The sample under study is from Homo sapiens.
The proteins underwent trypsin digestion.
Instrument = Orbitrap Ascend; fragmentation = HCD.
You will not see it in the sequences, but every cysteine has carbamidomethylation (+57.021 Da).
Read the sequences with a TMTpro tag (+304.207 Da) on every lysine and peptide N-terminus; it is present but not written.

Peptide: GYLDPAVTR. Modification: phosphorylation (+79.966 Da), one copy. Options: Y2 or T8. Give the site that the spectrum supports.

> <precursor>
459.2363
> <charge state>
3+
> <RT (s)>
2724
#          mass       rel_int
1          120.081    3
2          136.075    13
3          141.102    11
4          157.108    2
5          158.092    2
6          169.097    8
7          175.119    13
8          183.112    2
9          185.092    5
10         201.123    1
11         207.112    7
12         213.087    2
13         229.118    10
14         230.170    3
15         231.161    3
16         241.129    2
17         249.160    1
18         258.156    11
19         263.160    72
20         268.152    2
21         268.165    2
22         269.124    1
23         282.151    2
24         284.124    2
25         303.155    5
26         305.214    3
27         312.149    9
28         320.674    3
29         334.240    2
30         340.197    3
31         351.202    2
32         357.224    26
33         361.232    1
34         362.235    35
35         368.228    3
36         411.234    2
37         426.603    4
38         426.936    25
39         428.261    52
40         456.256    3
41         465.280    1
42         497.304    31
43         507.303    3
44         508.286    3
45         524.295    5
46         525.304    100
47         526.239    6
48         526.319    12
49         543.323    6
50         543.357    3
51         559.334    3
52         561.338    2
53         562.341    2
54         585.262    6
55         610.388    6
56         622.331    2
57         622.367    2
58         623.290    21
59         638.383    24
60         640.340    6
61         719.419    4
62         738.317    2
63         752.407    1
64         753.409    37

Ion evidence (y5 at 623.290, b3 at 638.383 and b4 at 753.409) fits T8, not Y2. The position is T8, as in GYLDPAVT(ph)R.

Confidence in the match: 99%
Annotation: 136.08 [immonium Y] | 141.10 [int. PA-CO] | 157.11 [y1-H2O] | 158.09 [y1-NH3] | 169.10 [int. PA] | 175.12 [y1] | 185.09 [int. DP-CO] | 201.12 [int. LD-CO] | 213.09 [int. DP] | 229.12 [int. LD] | 258.16 [y2-H3PO4] | 263.16 [y5-H3PO4²⁺] | 268.17 [int. PAV] | 284.12 [int. DPA] | 305.21 [whole tag] | 312.15 [y5²⁺] | 320.67 [y6-H3PO4²⁺] | 334.24 [a1] | 357.22 [y3-H3PO4] | 362.24 [b1] | 428.26 [y4-H3PO4] | 497.30 [a2] | 525.30 [b2] | 526.24 [y4] | 610.39 [a3] | 623.29 [y5] | 638.38 [b3] | 640.34 [y6-H3PO4] | 738.32 [y6] | 753.41 [b4]